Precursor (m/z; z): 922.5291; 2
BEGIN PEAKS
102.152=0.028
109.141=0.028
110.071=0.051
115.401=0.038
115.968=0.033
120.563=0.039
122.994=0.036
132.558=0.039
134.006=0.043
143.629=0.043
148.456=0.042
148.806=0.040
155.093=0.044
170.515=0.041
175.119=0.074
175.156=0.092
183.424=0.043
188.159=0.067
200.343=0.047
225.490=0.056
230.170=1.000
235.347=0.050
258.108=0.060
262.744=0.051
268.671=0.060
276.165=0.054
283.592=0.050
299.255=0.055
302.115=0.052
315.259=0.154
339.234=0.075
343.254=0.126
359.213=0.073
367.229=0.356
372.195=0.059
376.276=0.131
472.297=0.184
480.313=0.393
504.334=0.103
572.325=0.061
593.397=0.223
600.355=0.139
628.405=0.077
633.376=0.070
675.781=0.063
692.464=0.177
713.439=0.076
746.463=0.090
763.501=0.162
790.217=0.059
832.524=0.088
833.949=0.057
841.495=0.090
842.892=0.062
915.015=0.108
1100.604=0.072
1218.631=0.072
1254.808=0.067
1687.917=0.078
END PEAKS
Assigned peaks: tag ion 230.17, b2 472.30, a1 315.26, b3 600.36, y1 376.28, b1 343.25, y2 504.33, y4 746.46, b5 841.50, b4 713.44, y3 633.38
Top candidate: (tmt)-IEQLQEQLEQK(tmt) [firm]
Modifications: a TMT 6/10/11-plex tag on the N-terminus and a TMT 6/10/11-plex tag on K11 | Chemical formula: C75[13C]8H140N18[15N]2O26 | Theoretical neutral mass: 1843.0457 Da | Mass error: -1.1 ppm | Bond coverage: 9 of 10 | Species: Mus musculus | Order not fixed by the main ion series: E6-Q7

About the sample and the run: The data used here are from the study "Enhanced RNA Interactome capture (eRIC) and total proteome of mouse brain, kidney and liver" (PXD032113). The sample is from Mus musculus. Recorded for this sample: strain: C57BL/6J; genotype: wild type. The sample was digested using trypsin. For these measurements the instrument was Orbitrap Fusion Lumos.